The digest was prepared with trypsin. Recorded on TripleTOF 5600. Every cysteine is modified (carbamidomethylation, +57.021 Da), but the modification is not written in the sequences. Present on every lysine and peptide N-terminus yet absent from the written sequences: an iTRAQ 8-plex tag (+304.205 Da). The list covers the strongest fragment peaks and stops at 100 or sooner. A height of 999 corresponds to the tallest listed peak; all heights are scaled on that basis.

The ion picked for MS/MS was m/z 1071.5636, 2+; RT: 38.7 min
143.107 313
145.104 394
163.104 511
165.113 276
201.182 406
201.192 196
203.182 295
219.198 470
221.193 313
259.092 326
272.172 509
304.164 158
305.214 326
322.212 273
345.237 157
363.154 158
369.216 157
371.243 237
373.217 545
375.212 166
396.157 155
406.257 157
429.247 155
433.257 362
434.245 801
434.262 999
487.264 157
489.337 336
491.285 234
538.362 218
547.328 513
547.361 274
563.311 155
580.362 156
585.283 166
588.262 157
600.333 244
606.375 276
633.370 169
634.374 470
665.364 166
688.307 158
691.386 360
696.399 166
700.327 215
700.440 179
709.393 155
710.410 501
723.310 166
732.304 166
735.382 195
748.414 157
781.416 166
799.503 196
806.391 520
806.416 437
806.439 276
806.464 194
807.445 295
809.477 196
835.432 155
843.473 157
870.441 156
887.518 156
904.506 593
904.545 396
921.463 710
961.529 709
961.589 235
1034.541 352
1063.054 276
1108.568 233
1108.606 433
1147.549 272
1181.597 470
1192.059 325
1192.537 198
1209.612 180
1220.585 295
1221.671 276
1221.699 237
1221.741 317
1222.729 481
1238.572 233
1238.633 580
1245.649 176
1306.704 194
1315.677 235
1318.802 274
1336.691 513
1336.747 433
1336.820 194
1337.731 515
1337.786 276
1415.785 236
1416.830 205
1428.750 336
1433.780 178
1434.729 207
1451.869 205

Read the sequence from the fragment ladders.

The precursor at m/z 1071.5636 with charge 2+ has a neutral mass of 2141.113 Da.

y ladder from the C-terminus, baseline water + proton = 19.018:
y2 272.172: +253.154 = a gap that may be P + R (this step gives no order)
y3 371.243: +99.071 = V
y(n) 710.410: +339.167 = an unresolved gap
y(n) 807.445: +97.035 = P
y(n) 904.506: +97.061 = P
y(n) 961.529: +57.023 = G
y(n) 1108.606: +147.077 = F
y(n) 1221.699: +113.093 = L/I
The whole peptide (MH+) lies 920.42 above the last y ion, matching an unresolved gap

b series read N-terminus first; origin at a proton (1.007):
b1 434.262: +433.255 = E with the terminal +304.21
b2 547.328: +113.066 = L/I
b3 634.374: +87.046 = S
b4 691.386: +57.012 = G
b5 806.416: +115.030 = tentatively D
b7 1034.541: +228.125 = a gap that may be D + L/I, or E + V (this step gives no order)
b8 1181.597: +147.056 = F
b9 1238.633: +57.036 = G

b 806.416 plus y 1221.699 differs from the neutral mass plus two protons by 115.01 = D

Partial sequence: ELSG<gap 115.030>DLFGPP<gap 339.167>V<gap 253.154>. L = Leu or Ile.

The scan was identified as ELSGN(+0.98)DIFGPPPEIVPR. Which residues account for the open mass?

115.030 = N(+0.98) (calculated 115.027)
339.167 = PEI (calculated 339.179)
253.154 = PR (calculated 253.154)
Whole peptide: calculated 2141.131 Da, measured 2141.113.

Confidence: 99%
Annotation:
  272.172 y2
  305.214 whole tag
  371.243 y3
  406.257 a1
  434.262 b1
  547.328 b2
  606.375 a3
  634.374 b3
  691.386 b4
  710.410 y6
  806.416 b5
  807.445 y7
  887.518 y8-NH3
  904.506 y8
  921.463 b6
  961.529 y9
  1034.541 b7
  1063.054 precursor-NH3 2+
  1108.606 y10
  1181.597 b8
  1220.585 b9-H2O
  1221.699 y11
  1238.633 b9
  1336.747 y12
  1337.731 y12 isotope
  1433.780 y13-H2O
  1434.729 y13-NH3